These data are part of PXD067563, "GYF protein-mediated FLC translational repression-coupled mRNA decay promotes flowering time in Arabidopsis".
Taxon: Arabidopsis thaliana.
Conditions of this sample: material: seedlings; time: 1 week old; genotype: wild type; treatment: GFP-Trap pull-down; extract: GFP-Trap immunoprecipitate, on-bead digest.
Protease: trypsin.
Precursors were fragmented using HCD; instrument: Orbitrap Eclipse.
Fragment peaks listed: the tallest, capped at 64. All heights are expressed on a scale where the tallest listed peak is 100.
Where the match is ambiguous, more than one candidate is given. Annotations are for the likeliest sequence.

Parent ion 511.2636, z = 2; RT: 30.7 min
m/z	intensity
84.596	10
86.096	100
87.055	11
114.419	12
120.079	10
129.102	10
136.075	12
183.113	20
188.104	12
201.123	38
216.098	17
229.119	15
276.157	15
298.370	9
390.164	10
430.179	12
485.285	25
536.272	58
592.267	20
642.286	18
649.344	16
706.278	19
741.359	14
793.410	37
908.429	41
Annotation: 276.16 = y2 +EK; 536.27 = y4 +PY; 649.34 = y5 +L; 793.41 = y7 +GS; 908.43 = y8 +D; 229.12 = b2 +LD; 129.10 = y1-H2O; 201.12 = a2; 390.16 = internal PYE; 86.10 = immonium L/I; 136.08 = immonium Y
ID: LDGSLPYEK [very high]
Molecular formula: C46H72N10O16 | Mass error: -0.1 ppm | Backbone bonds with an ion: 5 of 8 | Precursor neutral mass: 1020.513 Da | Residues whose order the peaks leave open: G3-S4, P6-Y7, E8-K9